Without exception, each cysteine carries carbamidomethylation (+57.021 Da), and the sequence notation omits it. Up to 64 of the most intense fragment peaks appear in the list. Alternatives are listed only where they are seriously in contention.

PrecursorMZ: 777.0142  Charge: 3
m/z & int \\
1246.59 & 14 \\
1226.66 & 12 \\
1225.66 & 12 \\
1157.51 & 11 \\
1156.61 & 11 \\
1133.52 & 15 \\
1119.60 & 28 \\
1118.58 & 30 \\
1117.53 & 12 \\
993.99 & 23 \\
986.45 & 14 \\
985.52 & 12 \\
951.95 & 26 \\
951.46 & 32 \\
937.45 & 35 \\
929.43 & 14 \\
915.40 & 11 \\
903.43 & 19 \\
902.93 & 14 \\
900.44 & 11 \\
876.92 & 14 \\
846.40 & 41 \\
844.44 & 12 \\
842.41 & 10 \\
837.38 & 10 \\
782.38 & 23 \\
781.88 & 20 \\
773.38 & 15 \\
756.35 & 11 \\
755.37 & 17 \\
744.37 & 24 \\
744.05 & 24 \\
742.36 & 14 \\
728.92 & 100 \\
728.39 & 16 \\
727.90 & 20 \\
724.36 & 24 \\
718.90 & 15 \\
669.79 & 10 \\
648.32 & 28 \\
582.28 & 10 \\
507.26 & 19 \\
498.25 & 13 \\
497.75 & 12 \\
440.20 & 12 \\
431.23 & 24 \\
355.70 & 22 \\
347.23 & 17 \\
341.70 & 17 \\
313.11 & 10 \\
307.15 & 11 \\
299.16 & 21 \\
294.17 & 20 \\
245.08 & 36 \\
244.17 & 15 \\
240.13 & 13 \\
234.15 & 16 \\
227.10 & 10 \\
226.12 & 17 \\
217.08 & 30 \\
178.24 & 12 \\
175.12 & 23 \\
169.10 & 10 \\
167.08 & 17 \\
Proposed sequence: DELS(ph)LEDSSRGESPVTADVSR (99%)
Formula: C90H150N27O43P
Calculated mass: 2328.0118 Da
Matched intensity: 30%
Protein: Stromal interaction molecule 2 (Stim2, P83093)
Residues: 628-648
Protein's organism: Mus musculus
Fragment ions:
175.12	y1
217.08	a2
245.08	b2
648.32	y6
724.36	y14^2
781.88	y15^2
782.38	y15^2 iso1
837.38	y16-H2O^2
844.44	y8
846.40	y16^2
902.93	y17^2
903.43	y17^2 iso1
937.45	y18-H3PO4^2
986.45	y18^2
993.99	y19-H3PO4^2
1117.53	y11

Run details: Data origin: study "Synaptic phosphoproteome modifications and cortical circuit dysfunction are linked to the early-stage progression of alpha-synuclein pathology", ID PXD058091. The sample was sourced from Mus musculus. Conditions of this sample: strain: C57; material: sensorimotor cortex homogenate; treatment: alpha-synuclein preformed fibrils; time: 3 months post-injection; extract: phosphopeptide enrichment (PolyMAC). Proteolysis: trypsin. Recorded with HCD fragmentation (instrument: Orbitrap Fusion Lumos).